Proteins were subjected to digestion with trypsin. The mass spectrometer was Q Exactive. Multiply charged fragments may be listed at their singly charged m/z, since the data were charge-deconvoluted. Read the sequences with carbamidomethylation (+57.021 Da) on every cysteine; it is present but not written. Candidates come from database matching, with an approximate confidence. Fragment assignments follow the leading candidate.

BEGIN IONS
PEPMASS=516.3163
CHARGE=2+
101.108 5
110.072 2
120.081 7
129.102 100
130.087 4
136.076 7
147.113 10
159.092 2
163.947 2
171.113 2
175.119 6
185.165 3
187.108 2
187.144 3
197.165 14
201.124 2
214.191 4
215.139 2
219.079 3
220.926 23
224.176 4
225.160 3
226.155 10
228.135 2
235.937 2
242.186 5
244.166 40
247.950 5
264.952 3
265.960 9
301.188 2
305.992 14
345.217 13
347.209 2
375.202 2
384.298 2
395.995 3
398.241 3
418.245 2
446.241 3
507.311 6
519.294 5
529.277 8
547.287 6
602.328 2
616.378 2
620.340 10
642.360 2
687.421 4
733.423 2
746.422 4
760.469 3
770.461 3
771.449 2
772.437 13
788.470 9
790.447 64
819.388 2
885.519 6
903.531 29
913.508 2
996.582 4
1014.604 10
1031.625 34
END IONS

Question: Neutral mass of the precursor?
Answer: 1030.618 Da, found by subtracting 1.00728 from the m/z and multiplying the difference by 2.

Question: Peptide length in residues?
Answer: 10 residues long.

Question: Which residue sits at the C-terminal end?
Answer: Lysine (K).

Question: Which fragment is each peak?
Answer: 101.11 = a1 | 120.08 = F immonium | 129.10 = y1-H2O | 130.09 = y1-NH3 | 147.11 = y1 | 171.11 = int. IG | 214.19 = a2 | 224.18 = b2-H2O | 225.16 = b2-NH3 | 226.16 = b5-H2O++ | 228.14 = int. GLG | 242.19 = b2 | 244.17 = y2 | 345.22 = y3 | 375.20 = int. GLGF | 398.24 = y4-H2O | 507.31 = precursor-H2O++ | 602.33 = y6-H2O | 616.38 = b6 | 620.34 = y6 | 687.42 = b7 | 733.42 = y7 | 760.47 = a8 | 770.46 = b8-H2O | 772.44 = y8-H2O | 788.47 = b8 | 790.45 = y8 | 885.52 = b9 | 903.53 = y9 | 1031.63 = precursor

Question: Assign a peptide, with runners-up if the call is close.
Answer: KIGLGFATPK - 99%

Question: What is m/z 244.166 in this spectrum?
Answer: The ion at m/z 244.166 is y2, corresponding to the last 2 residues (PK), charge 1+.